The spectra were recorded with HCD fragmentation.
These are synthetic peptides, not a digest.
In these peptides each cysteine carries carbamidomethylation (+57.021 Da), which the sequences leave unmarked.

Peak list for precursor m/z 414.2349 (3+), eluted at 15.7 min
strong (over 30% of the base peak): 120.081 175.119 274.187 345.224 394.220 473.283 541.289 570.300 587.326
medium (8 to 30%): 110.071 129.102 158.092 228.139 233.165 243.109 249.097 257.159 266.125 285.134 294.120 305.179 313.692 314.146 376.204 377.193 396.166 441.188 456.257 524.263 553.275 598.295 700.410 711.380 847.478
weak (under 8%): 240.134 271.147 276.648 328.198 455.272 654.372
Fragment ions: 175.119 y1; 274.187 y2; 345.224 y3; 473.283 y4; 587.326 y5; 700.410 y6; 847.478 y7; 257.159 b2; 394.220 b3; 541.289 b4; 271.147 b4^2; 654.372 b5; 158.092 y1-NH3; 328.198 y3-NH3; 455.272 y4-H2O; 456.257 y4-NH3; 570.300 y5-NH3; 240.134 b2-NH3; 120.081 b2-H2O^2; 377.193 b3-NH3; 524.263 b4-NH3; 243.109 NQ internal; 266.125 QH internal; 285.134 HF internal; 314.146 NQA internal; 110.071 Imm-H
Assignment: KQHFINQAVR
Probability: 0.99
PTMs: none; Formula: C55H89N19O14; Calculated monoisotopic mass: 1239.6836 Da; Precursor error: -0.6 ppm; Measured neutral mass: 1239.683 Da